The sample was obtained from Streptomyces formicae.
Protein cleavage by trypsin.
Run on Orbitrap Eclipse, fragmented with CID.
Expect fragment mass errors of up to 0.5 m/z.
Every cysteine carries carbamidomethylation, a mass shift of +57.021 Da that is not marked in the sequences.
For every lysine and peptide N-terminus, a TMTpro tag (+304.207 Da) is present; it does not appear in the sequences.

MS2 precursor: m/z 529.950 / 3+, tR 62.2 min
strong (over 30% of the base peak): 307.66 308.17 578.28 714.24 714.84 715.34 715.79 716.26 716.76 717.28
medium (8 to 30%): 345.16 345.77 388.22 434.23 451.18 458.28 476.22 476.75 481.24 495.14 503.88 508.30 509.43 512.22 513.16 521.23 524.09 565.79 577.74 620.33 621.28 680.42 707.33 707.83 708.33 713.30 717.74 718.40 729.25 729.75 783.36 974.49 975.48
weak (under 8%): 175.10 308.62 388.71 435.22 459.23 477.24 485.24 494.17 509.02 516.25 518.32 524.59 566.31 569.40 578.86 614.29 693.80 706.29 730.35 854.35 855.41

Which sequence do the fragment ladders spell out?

Since the precursor at m/z 529.950 has charge 3+, its neutral mass is 1586.828 Da.

y ions, from the C-terminus, starting at water plus a proton (19.018):
y1 175.10: +156.08 = R
y3 458.28: +283.18 = a gap that fits P + W (order open)
y5 729.25: +270.97 = a gap that fits D + R (order open)
From: last y ion; to: whole peptide (MH+); difference: 858.59 = a gap (residues unknown)

b series, N-terminal residue first, counted from a proton (1.007):
b1 434.23: +433.22 = E with the terminal +304.21
b2 620.33: +186.10 = W
b3 717.28: +96.95 = P
b 974.49: +257.21 = a gap that fits A + W, or C(+57.02) + P, or E + Q, or R + T (order open)

The complement of y 729.25 lies 142.31 from b 717.28: tentatively A + A
The complement of y 729.25 lies 114.90 from b 974.49: D
The complement of y 458.28 lies 156.07 from b 974.49: R

Result: EWP[142.31 Da]DR[283.18 Da]R, incomplete where a mass is shown.

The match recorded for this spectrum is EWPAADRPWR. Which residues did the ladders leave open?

AA accounts for the 142.31 gap (calc. 142.074).
PW accounts for the 283.18 gap (calc. 283.132).
The peptide's calculated mass is 1586.828 Da.

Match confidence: secure
Annotated peaks:
175.10 → y1
307.66 → y4^2+
434.23 → b1
435.22 → b1 M+1
458.28 → y3
459.23 → y3 M+1
485.24 → y8^2+
524.09 → prec-18^3+
565.79 → b7^2+
578.28 → y9^2+
620.33 → b2
621.28 → b2 M+1
707.83 → b9^2+
717.28 → b3
729.25 → y5
783.36 → y6-17
974.49 → b6